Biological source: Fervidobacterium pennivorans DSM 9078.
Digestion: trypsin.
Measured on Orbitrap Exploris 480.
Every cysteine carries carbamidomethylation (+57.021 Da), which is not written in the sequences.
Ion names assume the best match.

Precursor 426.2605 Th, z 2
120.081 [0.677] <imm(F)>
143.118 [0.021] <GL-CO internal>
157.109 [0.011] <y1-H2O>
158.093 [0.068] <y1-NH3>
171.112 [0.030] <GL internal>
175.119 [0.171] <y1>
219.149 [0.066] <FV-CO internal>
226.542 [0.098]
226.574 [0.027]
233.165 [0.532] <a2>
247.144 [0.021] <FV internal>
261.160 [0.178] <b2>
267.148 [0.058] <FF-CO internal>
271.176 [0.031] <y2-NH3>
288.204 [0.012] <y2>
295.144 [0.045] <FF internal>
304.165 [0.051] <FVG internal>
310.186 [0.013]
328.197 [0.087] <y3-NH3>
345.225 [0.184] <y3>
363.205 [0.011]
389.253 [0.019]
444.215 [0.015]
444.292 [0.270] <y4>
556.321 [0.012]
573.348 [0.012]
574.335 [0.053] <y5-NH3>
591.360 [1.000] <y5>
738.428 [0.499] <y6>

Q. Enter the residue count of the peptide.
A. 7 residues.

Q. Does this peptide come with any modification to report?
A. Modifications to report: none.

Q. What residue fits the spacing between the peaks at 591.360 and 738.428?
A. The gap comes to 147.068. The residue that fits is phenylalanine (F), residue mass 147.068.

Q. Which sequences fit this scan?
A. IFFVGLR (0.99)

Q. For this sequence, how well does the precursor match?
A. The calculated m/z comes out at 426.2605, for an error of -0.1 ppm.

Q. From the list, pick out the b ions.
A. b2.

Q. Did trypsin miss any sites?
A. No missed sites.